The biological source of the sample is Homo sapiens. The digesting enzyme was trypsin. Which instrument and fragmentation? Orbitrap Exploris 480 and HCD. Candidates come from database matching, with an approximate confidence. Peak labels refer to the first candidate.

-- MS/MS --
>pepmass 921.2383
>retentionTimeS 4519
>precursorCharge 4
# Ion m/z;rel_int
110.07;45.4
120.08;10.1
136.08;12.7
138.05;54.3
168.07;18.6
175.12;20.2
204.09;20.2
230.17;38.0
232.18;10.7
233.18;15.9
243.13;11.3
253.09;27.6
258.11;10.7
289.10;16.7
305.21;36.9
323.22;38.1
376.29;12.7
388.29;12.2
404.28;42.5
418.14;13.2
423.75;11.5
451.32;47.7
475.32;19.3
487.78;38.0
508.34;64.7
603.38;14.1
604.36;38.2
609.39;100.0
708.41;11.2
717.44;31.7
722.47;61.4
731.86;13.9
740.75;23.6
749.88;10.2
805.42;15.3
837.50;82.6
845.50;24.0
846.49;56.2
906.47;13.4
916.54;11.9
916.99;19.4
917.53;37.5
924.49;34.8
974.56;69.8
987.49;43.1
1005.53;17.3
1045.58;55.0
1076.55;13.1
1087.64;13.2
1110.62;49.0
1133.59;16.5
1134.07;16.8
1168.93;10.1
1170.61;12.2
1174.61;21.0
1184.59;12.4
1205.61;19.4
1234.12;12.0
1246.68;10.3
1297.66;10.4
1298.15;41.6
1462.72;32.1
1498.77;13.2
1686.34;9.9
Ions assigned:
110.07,Imm-H
243.13,int. Q(deam)L
253.09,int. HD
258.11,int. QE
289.10,int. QC(cam)
305.21,whole tag
376.29,a1
404.28,b1
418.14,int. C(cam)QE
451.32,y1
475.32,b2
487.78,y6(2+)
508.34,y2
604.36,b3
609.39,y3
708.41,y10(2+)
717.44,b4
722.47,y4
740.75,y14(3+)
805.42,int. PC(cam)K(tmtpro)D
837.50,y5
846.49,b5
906.47,int. PC(cam)K(tmtpro)DT
916.99,precursor-17(4+)
917.53,b6
974.56,y6
987.49,b20(3+)
1005.53,int. PC(cam)K(tmtpro)DTV
1045.58,b7
1076.55,b13(2+)
1087.64,y7
1110.62,y14(2+)
1134.07,b14(2+)
1184.59,b15(2+)
1205.61,b8
1234.12,b16(2+)
1298.15,b17(2+)
1462.72,b10
Possible peptides:
- (tmtpro)-VAQ(deam)LEAQC(cam)QEPC(cam)K(tmtpro)DTVQIHDITGK(tmtpro) (confidence 98%)
Formula: C139[13C]21H264N36[15N]6O51S2; Monoisotopic mass: 3680.9324 Da; Matched intensity: 73%; Bond coverage: 20 of 23; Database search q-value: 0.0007; From protein: Fibrinogen gamma chain (FGG, P02679); Protein positions: 154-177; Precursor neutral mass: 3680.924 Da; Order taken from the database: Q9-E10, P11-K13